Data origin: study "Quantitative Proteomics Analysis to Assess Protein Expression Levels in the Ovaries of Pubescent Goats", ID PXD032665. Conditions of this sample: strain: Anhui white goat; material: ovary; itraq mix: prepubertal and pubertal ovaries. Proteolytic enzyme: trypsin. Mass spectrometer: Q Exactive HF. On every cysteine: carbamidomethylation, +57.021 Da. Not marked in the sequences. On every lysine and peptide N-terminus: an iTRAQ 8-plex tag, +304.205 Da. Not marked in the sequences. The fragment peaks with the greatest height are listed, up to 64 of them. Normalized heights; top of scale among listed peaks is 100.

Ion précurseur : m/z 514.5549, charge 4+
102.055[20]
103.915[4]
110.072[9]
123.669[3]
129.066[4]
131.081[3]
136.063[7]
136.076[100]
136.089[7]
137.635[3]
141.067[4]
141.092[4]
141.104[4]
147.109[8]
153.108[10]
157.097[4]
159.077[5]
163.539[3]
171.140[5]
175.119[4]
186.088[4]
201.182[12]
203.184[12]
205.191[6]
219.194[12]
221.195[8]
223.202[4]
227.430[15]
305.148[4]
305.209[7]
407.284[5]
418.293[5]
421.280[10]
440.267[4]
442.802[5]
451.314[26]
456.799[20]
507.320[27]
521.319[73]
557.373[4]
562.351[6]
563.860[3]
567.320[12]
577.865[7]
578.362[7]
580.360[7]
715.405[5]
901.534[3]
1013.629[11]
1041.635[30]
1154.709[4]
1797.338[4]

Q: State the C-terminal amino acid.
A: K, that is, lysine.

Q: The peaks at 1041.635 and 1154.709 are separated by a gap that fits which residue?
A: Subtraction gives 113.074, which matches the residue mass of leucine or isoleucine (L/I) (113.084).

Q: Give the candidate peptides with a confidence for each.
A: LRPVAAEIYGTEK
P(correct): 99%

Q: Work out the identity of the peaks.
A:
y1 451.314
y2 580.360
b1 418.293
b5++ 421.280
b6++ 456.799
b7 1041.635
b7++ 521.319
b8 1154.709
b8++ 577.865
y2-H2O 562.351
b2-NH3 557.373
int. GT-CO 131.081
int. GT-H2O 141.067
int. GT 159.077
immonium E 102.055
immonium Y 136.076
intact tag 305.209
b8++ isotope 578.362

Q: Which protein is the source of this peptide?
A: Lactotransferrin (LTF, Q29477), residues 93 to 105; it is shared, with other genes numbering 9.

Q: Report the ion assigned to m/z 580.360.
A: Identity of m/z 580.360: y2 - the last 2 residues (EK), charge 1+.

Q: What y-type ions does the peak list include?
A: y1 and y2.

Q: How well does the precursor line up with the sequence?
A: Calculation gives m/z 514.5569, hence an error of -3.9 ppm.